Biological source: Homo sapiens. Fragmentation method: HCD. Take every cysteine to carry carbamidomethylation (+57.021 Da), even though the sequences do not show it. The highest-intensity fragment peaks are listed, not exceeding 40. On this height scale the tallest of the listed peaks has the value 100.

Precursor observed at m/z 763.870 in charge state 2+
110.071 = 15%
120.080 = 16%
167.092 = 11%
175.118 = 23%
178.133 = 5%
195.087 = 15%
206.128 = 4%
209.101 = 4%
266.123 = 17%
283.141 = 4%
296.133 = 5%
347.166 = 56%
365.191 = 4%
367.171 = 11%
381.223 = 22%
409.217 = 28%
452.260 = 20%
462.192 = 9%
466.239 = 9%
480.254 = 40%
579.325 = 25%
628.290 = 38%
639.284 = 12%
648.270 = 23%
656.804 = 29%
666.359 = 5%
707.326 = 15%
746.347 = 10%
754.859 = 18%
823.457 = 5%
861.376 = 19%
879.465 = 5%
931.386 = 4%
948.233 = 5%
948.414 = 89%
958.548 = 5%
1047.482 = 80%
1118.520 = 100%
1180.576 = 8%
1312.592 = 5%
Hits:
1. LTGHAVSNVWDGDR (very high, 99%)
PTMs: none | Elemental formula: C65H99N21O22 | Matched intensity: 91% | Bond coverage: 11 of 13 | Protein match: Ubiquitin carboxyl-terminal hydrolase MINDY-3 (MINDY3, Q9H8M7) | Taxon: Homo sapiens | Precursor neutral mass: 1525.725 Da
Fragment annotation: {"110.071": "imm H", "167.092": "internal GH-CO", "175.118": "y(1)", "195.087": "internal GH", "209.101": "internal HA", "266.123": "internal GHA", "296.133": "internal TGH", "347.166": "y(3)", "365.191": "internal GHAV", "367.171": "internal TGHA", "381.223": "a(4)", "409.217": "b(4)", "452.260": "a(5)", "462.192": "y(4)", "480.254": "b(5)", "579.325": "b(6)", "628.290": "y(11)^2", "648.270": "y(5)", "656.804": "y(12)^2", "666.359": "b(7)", "707.326": "y(13)^2", "754.859": "precursor-H2O^2", "861.376": "y(7)", "879.465": "b(9)", "931.386": "y(8)-NH3", "948.414": "y(8)", "1047.482": "y(9)", "1118.520": "y(10)", "1180.576": "b(11)", "1312.592": "y(12)"}